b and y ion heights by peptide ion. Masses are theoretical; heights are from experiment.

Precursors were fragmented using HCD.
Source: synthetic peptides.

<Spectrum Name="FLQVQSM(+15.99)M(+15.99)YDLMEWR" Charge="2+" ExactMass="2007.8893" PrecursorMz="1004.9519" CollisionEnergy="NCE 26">
<mz>175.119 261.160 361.198 389.218 488.287 490.241 616.345 621.281 703.377 734.365 761.312 810.846 849.392 850.413 874.876 931.418 1012.456 1159.491 1160.511 1306.526 1393.558 1521.617 1620.686</mz>
<intensity>12.7 21.3 33.1 100.0 32.2 35.5 12.9 19.4 6.2 19.1 9.8 12.8 16.4 6.5 13.6 2.9 12.2 20.4 10.6 16.8 48.7 33.2 11.6</intensity>
<assignment>"y1" "b2" "y2" "b3" "b4" "y3" "b5" "y4" "b6" "y5" "y11^2" "y12^2" "y6" "b7" "y13^2" "y14^2" "y7" "y8" "b9" "y9" "y10" "y11" "y12"</assignment>
</Spectrum>

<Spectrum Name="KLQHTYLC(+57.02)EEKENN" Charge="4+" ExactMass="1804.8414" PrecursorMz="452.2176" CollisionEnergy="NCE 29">
<mz>133.061 242.186 254.156 304.679 370.245 386.211 442.753 504.241 507.304 520.589 522.768 558.603 587.290 608.352 633.284 651.811 771.415 780.380 884.499</mz>
<intensity>49.1 3.5 3.8 8.1 3.9 59.3 100.0 13.7 12.2 9.5 46.9 13.8 25.6 11.2 10.6 26.7 16.3 4.0 14.9</intensity>
<assignment>"y1" "b2" "b4^2" "b5^2" "b3" "b6^2" "b7^2" "y4" "b4" "b12^3" "b8^2" "b13^3" "b9^2" "b5" "y5" "b10^2" "b6" "b12^2" "b7"</assignment>
</Spectrum>

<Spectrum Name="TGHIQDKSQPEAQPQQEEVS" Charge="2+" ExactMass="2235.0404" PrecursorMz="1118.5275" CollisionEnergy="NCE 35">
<mz>106.050 205.118 296.135 409.219 537.278 591.262 611.297 646.815 652.305 710.844 759.371 780.400 816.373 867.432 944.432 995.490 1221.586 1292.623 1420.682</mz>
<intensity>0.9 4.0 100.0 32.7 23.9 2.5 2.8 2.8 34.3 2.9 2.6 18.2 14.2 11.4 2.8 32.4 5.0 5.5 21.0</intensity>
<assignment>"y1" "y2" "b3" "b4" "b5" "y5" "b11^2" "b12^2" "b6" "b13^2" "b14^2" "b7" "y7" "b8" "y8" "b9" "b11" "b12" "b13"</assignment>
</Spectrum>